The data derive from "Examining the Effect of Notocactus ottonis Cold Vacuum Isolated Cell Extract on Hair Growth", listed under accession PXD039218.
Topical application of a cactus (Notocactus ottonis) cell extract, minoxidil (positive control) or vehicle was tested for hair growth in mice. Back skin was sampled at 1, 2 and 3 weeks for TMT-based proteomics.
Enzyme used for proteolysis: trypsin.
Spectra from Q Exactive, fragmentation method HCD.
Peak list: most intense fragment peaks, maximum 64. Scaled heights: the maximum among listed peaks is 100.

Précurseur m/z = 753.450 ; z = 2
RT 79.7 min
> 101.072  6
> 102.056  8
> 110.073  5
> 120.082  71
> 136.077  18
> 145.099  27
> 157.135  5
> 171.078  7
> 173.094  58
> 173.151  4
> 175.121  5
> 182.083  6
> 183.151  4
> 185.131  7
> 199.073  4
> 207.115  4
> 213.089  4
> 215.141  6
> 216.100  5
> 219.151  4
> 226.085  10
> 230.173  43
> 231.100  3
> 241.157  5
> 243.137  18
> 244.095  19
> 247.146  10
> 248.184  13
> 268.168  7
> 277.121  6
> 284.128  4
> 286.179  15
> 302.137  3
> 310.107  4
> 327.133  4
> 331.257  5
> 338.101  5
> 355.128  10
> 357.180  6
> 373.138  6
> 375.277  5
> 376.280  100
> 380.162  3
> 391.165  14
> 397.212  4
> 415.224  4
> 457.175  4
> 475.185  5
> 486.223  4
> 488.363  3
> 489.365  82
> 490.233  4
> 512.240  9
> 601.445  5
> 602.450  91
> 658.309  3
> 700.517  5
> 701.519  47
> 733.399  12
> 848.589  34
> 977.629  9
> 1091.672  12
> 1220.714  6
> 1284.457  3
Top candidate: TALENEFVLLK(tmt) (confidence 99%)
Molecular formula: C67[13C]4H117N14[15N]O20 | Cleavages seen: 9 of 10 | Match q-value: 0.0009 | Protein: Keratin, type II cytoskeletal 79 (Krt79, Q8VED5) | Residues: 238-248
What each peak is: 376.280: y1; 489.365: y2; 602.450: y3; 701.519: y4; 848.589: y5; 977.629: y6; 1091.672: y7; 1220.714: y8; 173.094: b2; 286.179: b3; 415.224: b4; 658.309: b6; 268.168: b3-H2O; 397.212: b4-H2O; 512.240: b5-NH3; 145.099: a2; 157.135: int. AL-CO; 185.131: int. AL; 215.141: int. LE-CO; 216.100: int. EN-CO; 219.151: int. FV-CO; 226.085: int. EN-H2O; 243.137: int. LE; 244.095: int. EN; 247.146: int. FV; 277.121: int. EF; 355.128: int. ENE-H2O; 357.180: int. LEN; 373.138: int. ENE; 391.165: int. NEF; 486.223: int. LENE; 490.233: int. NEFV; 102.056: imm(E); 120.082: imm(F); 230.173: cleaved tag